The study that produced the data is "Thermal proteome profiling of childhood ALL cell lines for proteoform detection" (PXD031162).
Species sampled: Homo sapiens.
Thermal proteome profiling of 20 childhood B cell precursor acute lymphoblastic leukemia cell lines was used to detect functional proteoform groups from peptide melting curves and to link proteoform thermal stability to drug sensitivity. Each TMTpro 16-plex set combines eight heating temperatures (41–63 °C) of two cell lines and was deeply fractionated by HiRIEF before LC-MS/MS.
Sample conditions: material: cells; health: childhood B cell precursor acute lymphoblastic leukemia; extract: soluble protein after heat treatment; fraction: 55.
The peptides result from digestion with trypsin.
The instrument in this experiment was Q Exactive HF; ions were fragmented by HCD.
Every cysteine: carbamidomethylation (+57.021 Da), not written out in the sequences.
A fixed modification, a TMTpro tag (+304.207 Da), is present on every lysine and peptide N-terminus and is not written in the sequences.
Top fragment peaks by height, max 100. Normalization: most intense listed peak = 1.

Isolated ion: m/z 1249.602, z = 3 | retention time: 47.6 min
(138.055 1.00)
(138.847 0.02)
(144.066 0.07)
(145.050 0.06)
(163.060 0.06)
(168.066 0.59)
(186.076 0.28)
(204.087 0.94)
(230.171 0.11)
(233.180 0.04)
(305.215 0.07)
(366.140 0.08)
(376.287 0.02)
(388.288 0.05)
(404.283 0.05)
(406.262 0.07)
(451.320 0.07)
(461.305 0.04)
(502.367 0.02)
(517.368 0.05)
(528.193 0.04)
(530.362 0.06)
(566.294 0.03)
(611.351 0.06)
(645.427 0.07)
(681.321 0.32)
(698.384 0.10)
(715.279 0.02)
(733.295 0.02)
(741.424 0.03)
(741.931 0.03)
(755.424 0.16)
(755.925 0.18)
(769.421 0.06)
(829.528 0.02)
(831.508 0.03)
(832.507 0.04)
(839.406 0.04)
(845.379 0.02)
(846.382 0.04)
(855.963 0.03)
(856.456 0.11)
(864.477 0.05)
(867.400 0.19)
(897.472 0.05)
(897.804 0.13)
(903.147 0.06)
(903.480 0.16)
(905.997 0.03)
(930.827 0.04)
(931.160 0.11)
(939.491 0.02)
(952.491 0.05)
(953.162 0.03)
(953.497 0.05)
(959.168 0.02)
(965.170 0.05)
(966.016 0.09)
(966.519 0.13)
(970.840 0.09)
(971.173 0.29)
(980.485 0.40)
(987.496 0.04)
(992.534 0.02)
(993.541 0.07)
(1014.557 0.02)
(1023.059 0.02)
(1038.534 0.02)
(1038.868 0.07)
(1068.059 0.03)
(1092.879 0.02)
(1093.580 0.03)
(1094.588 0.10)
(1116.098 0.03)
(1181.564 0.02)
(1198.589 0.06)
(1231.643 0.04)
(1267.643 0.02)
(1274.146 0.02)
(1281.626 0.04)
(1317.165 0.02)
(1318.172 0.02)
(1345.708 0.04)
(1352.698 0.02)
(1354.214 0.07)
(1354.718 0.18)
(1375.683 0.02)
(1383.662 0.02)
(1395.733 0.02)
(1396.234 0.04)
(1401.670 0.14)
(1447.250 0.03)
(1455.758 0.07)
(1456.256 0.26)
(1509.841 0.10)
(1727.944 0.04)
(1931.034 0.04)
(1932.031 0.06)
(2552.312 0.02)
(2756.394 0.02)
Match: TCDWLPKPNMSASCK plus an N-glycan near 1038 Da; its composition is open, taking the precursor as the M+1 isotope peak - fairly confident
Fragment matches:
138.055  HexNAc fragment
144.066  HexNAc fragment
168.066  HexNAc-2H2O
186.076  HexNAc-H2O
204.087  HexNAc
305.215  cleaved tag
366.140  HexHexNAc
406.262  b1+
451.320  y1+
502.367  PK-CO internal
528.193  Hex2HexNAc
530.362  PK internal
566.294  b2+
611.351  y2+
681.321  b3+
698.384  y3+
755.424  b7++
755.925  b7++ isotope
769.421  y4+
829.528  WLPK internal
839.406  a4+
855.963  y10-NH3++
856.456  y5+
864.477  y10++
867.400  b4+
903.147  Y0+++
903.480  Y0+++ isotope
952.491  a5+
953.497  a5+ isotope
970.840  Y1+++
971.173  Y1+++ isotope
980.485  b5+
987.496  y6+
1038.534  Y2+++
1181.564  y8-NH3+
1198.589  y8+
1354.214  Y0++
1354.718  Y0++ isotope
1455.758  Y1++
1509.841  b7+
1727.944  y10+